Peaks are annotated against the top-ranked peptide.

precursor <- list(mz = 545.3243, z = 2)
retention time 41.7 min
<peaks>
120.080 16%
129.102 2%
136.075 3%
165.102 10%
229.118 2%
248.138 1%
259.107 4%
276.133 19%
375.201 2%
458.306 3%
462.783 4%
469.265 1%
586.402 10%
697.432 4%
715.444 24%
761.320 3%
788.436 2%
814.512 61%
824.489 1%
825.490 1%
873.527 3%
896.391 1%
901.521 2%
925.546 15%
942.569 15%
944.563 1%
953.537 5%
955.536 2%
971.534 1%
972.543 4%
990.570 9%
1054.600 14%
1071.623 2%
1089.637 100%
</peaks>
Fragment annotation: 458.31 -> y4 | 586.40 -> y5 +K | 715.44 -> y6 +E | 814.51 -> y7 +V | 942.57 -> y8 +Q | 276.13 -> b2 +FQ | 375.20 -> b3 +V | 788.44 -> b6 +EKR | 901.52 -> b7 +L | 697.43 -> y6-H2O | 925.55 -> y8-NH3 | 462.78 -> y8-H2O^2 | 259.11 -> b2-NH3 | 955.54 -> b8-NH3 | 248.14 -> a2 | 873.53 -> a7 | 1089.64 -> p | 229.12 -> int(VE) | 120.08 -> F immonium
Call: FQVEKRLAV
Estimated confidence: near certain
Close rivals: none found
Modifications: none; Precursor mass error: -0.2 ppm; Explained intensity: 83%; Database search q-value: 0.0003; Residues whose order the peaks leave open: A8-V9

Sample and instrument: The study looks for mycobacterial peptides presented by HLA molecules on THP-1 macrophages infected with BCG, to find new tuberculosis vaccine antigens. HLA class I (W6/32) peptides were eluted from infected cells under several conditions (live or heat-killed BCG, with or without IFN-gamma plus anti-IL10, harvested at 1 or 7 days). Each sample was split into two HPLC fraction pools. Sample conditions: organism: Homo sapiens infected with Mycobacterium bovis BCG; strain: THP-1; material: macrophage-like cells (PMA-differentiated); treatment: infection with BCG-GFP; extract: HLA class I-bound peptides (W6/32 immunoprecipitation); fraction: pooled odd HPLC fractions. Protease: none. The instrument in this experiment was Orbitrap Fusion Lumos.